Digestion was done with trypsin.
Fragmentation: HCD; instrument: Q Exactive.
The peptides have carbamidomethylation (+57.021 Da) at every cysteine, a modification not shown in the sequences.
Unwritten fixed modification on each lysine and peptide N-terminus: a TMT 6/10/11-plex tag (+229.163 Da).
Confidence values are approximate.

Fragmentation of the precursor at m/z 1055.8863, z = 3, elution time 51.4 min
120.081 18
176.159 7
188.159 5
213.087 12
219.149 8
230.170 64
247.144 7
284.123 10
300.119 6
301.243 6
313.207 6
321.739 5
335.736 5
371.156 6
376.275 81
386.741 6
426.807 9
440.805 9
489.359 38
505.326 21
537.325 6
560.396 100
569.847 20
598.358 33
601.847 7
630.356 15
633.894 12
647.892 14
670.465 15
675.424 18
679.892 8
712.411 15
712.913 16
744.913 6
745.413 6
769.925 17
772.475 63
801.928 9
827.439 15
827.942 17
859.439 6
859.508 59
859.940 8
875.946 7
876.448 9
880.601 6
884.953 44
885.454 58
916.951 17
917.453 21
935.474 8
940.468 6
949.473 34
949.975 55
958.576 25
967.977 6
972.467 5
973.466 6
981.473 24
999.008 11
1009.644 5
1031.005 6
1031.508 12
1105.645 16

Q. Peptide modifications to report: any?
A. Yes, report oxidation on M1.

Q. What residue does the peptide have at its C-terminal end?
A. The residue is lysine (K).

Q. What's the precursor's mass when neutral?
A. From (m/z − 1.00728) × 3 we get 3164.637 Da.

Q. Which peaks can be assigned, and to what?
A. 376.275 (y1), 489.359 (y2), 560.396 (y3), 675.424 (y4), 772.475 (y5), 386.741 (y5^2+), 859.508 (y6), 958.576 (y7), 1105.645 (y8), 537.325 (b5^2+), 601.847 (b6^2+), 630.356 (b7^2+), 679.892 (b8^2+), 801.928 (b10^2+), 859.439 (b11^2+), 916.951 (b12^2+), 981.473 (b13^2+), 1031.005 (b14^2+), 670.465 (b2-CH4SO), 880.601 (b4-CH4SO), 1009.644 (b5-CH4SO), 972.467 (b13-H2O^2+), 213.087 (PD internal), 219.149 (VF-CO internal), 247.144 (VF internal), 284.123 (PDA internal), 300.119 (SPD internal), 371.156 (SPDA internal), 120.081 (imm F), 230.170 (intact tag), 859.940 (b11^2+ 13C), 917.453 (b12^2+ 13C), 1031.508 (b14^2+ 13C)

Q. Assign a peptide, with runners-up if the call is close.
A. M[+15.9949]KPIEEGVEDDDEVFVSPDALK
Confidence: very strong
Lower-ranked matches: none found